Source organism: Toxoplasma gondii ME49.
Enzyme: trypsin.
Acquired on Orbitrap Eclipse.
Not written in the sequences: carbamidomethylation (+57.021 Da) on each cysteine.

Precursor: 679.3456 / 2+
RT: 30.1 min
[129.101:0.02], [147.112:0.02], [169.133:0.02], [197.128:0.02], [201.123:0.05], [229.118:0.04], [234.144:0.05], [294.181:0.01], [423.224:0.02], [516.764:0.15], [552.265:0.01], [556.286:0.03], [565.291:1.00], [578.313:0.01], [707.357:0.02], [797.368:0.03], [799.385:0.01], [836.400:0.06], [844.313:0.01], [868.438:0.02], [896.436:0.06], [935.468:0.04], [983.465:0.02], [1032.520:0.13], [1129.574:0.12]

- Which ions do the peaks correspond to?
  - y11++, 565.29
- y10++, 516.76
- y10, 1032.52
- y11, 1129.57
- y8, 836.40
- y2, 234.14
- a2, 201.12
- b2, 229.12
- y9, 935.47
- y11-H2O++, 556.29
- y7, 707.36
- y1-H2O, 129.10
- y1, 147.11
- int PV, 197.13
- int PV-CO, 169.13
- b4, 423.22
- int PPVEE, 552.27
- y6, 578.31
- int PPV, 294.18

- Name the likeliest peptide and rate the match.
  1) VEPPVEESTGVSK 99%